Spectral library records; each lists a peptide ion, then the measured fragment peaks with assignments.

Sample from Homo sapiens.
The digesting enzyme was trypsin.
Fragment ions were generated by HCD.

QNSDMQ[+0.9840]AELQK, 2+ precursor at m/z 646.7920
201.123 | 100
637.329 | 91
147.113 | 89 "y1"
258.144 | 83 "y2-NH3"
637.798 | 81
129.102 | 80 "y1-H2O"
747.378 | 76
1145.560 | 68
915.465 | 61
428.141 | 58 "b4-NH3"
545.292 | 55
717.378 | 48 "y6"
130.086 | 47 "y1-NH3"
848.423 | 47 "y7"
588.335 | 42 "y5"
226.081 | 42 "b2-NH3"
1016.515 | 41
1050.477 | 41 "y9"
187.107 | 38
377.202 | 37
1062.485 | 36
276.156 | 30
1117.565 | 30
496.992 | 29
719.381 | 26
589.325 | 25
487.225 | 24
963.442 | 24 "y8"
275.170 | 24 "y2"
410.129 | 23
887.473 | 23
388.255 | 23 "y3"
581.813 | 22
240.133 | 21
846.369 | 21
628.322 | 21
992.464 | 19
699.371 | 19 "y6-H2O"
1163.565 | 18
313.114 | 18 "b3-NH3"
887.314 | 18 "b8-H2O"
255.018 | 17
1017.505 | 17
142.086 | 17
229.117 | 16
775.327 | 16
988.512 | 16
729.366 | 16
517.297 | 16 "y4"
257.161 | 15 "y2-H2O"
252.134 | 15
999.505 | 14
972.506 | 13
471.990 | 12
411.112 | 10
1127.539 | 10
582.306 | 10
973.487 | 10
1105.547 | 9
597.302 | 9
976.458 | 9
692.359 | 9
262.118 | 9
527.285 | 9
243.108 | 9 "b2"
874.398 | 9
998.502 | 9
198.086 | 9
509.266 | 9
596.298 | 9
1118.548 | 8
181.060 | 8
559.181 | 8 "b5-NH3"
169.097 | 8
758.277 | 8 "b7-H2O"
600.313 | 8
483.180 | 8
274.013 | 8
242.149 | 7
700.354 | 7 "y6-NH3"
888.305 | 7 "b8-NH3"
917.406 | 7
353.219 | 7
863.419 | 7
735.360 | 7
273.030 | 6
225.098 | 6 "b2-H2O"
598.312 | 6
258.116 | 6
315.039 | 6
975.454 | 6
120.080 | 6
258.108 | 6
244.091 | 6
634.326 | 6
518.294 | 6
433.235 | 6
994.481 | 6
624.315 | 5
455.966 | 5
Match probability: 0.99

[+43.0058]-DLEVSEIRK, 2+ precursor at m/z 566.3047
731.441 | 100 "y6"
632.373 | 99 "y5"
860.485 | 60 "y7"
272.124 | 54 "b2"
209.103 | 36
201.123 | 34 "int. EV-CO"
322.187 | 27
416.298 | 26 "y3"
243.134 | 24 "int. LE"
401.167 | 24 "b3"
603.346 | 19
304.177 | 19
684.351 | 18
110.071 | 18
229.118 | 18 "int. EV"
504.278 | 17
683.347 | 13
435.271 | 12
421.740 | 12 "y7-H2O 2+"
545.341 | 12 "y4"
358.161 | 11
842.475 | 11 "y7-H2O"
213.098 | 10
732.389 | 10
175.119 | 9
102.055 | 9 "imm. E"
181.108 | 8
263.103 | 8
288.203 | 8
147.113 | 8 "y1"
973.569 | 7 "y8"
227.103 | 7
244.129 | 7 "a2"
159.040 | 7 "b1"
430.745 | 7 "y7 2+"
487.287 | 7 "y8 2+"
618.347 | 6
120.081 | 6
129.102 | 6 "y1-H2O"
287.098 | 6
183.113 | 5
303.214 | 5 "y2"
259.107 | 5
190.118 | 5
366.226 | 5 "y6 2+"
714.375 | 5
713.432 | 5 "y6-H2O"
236.111 | 5
286.177 | 5
217.082 | 4 "int. SE"
604.272 | 4
131.045 | 4 "a1"
235.108 | 4
130.086 | 4 "y1-NH3"
384.140 | 4
407.277 | 4
557.295 | 4 "prec-H2O 2+"
326.182 | 4
167.093 | 3
486.268 | 3 "int. SEIR"
143.118 | 3
614.363 | 3 "y5-H2O"
715.308 | 3
523.295 | 3
664.331 | 3
251.150 | 3
615.344 | 3 "y5-NH3"
548.357 | 3
173.092 | 3
355.162 | 3
159.092 | 3
544.801 | 3
843.458 | 3 "y7-NH3"
585.335 | 3
260.197 | 3
854.454 | 3
844.419 | 3
725.341 | 3
872.411 | 3
226.119 | 3
714.410 | 3 "y6-NH3"
878.426 | 3
373.171 | 2 "a3"
316.690 | 2 "y5 2+"
249.123 | 2
383.157 | 2 "b3-H2O"
253.166 | 2
227.175 | 2
663.327 | 2
334.139 | 2
127.087 | 2
329.158 | 2
441.212 | 2
136.076 | 2
255.097 | 2
112.087 | 2 "imm. R-NH3"
298.140 | 2
211.108 | 2 "int. EV-H2O"
245.187 | 2
304.208 | 2
Match probability: 0.99

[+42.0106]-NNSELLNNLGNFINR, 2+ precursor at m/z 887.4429
1061.547 | 100 "y9"
1174.633 | 73 "y10"
720.379 | 51 "y6"
1287.727 | 50 "y11"
487.179 | 45 "b4"
1416.759 | 30 "y12"
947.507 | 30 "y8"
469.168 | 26 "b4-H2O"
600.261 | 23 "b5"
833.463 | 22 "y7"
1044.526 | 21 "y9-NH3"
254.079 | 20 "b2-NH3"
1503.842 | 19
1002.535 | 19
229.120 | 17
358.140 | 17 "b3"
253.095 | 16 "b2-H2O"
402.250 | 16 "y3"
271.107 | 15 "b2"
470.158 | 14 "b4-NH3"
583.246 | 14 "b5-NH3"
175.120 | 12 "y1"
1072.542 | 12
289.165 | 12 "y2"
201.125 | 11
1430.819 | 11
1157.647 | 11
184.073 | 11
340.129 | 11 "b3-H2O"
1001.534 | 11
772.436 | 10
1270.727 | 10
323.103 | 10
452.148 | 10
549.324 | 10 "y4"
442.162 | 9
924.170 | 9
700.330 | 9
459.456 | 8
226.084 | 7
330.142 | 7 "a3"
129.066 | 6 "a1"
1282.466 | 6
558.277 | 6
1139.311 | 6
241.120 | 6
539.221 | 6
1414.847 | 6
371.100 | 6
120.081 | 6 "imm. F"
457.237 | 6
177.549 | 6
129.102 | 6
407.704 | 5
911.780 | 5
542.096 | 5
112.502 | 5
636.500 | 5
206.309 | 5
301.188 | 5
115.161 | 5
176.774 | 5
243.107 | 5 "a2"
105.182 | 4
Match probability: 0.99

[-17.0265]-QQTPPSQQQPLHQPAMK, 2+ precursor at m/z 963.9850
794.418 | 100 "y14 2+ 13C"
793.917 | 87 "y14 2+"
446.248 | 41 "y4"
921.500 | 35 "y8"
294.955 | 22
666.326 | 17 "int. PPSQQQ"
1482.728 | 15 "b13 13C"
1481.731 | 14 "b13"
557.284 | 12 "y5-NH3"
955.981 | 11 "prec-NH3 2+ 13C"
1489.773 | 11 "y13"
410.207 | 7 "int. PPSQ"
250.989 | 7
1141.574 | 7
655.842 | 7
955.479 | 6 "prec-NH3 2+"
538.263 | 6
476.267 | 5 "int. QPLH"
341.148 | 5 "b3"
571.298 | 5
720.864 | 5
711.366 | 5 "y6"
956.468 | 5
785.410 | 5 "y14-NH3 2+"
1177.628 | 5 "y10"
392.195 | 5
1032.537 | 5 "y9-NH3"
1353.656 | 5 "b12"
794.562 | 4
844.949 | 4
775.382 | 4
278.156 | 4 "y2"
655.333 | 4
323.139 | 4 "b3-H2O"
574.309 | 4 "y5"
394.177 | 4
240.100 | 4 "b2"
635.822 | 3
272.971 | 3
509.369 | 3
250.162 | 3
254.664 | 2
238.578 | 2
147.115 | 2 "y1"
129.105 | 2 "y1-H2O"
165.326 | 2
Match probability: 0.99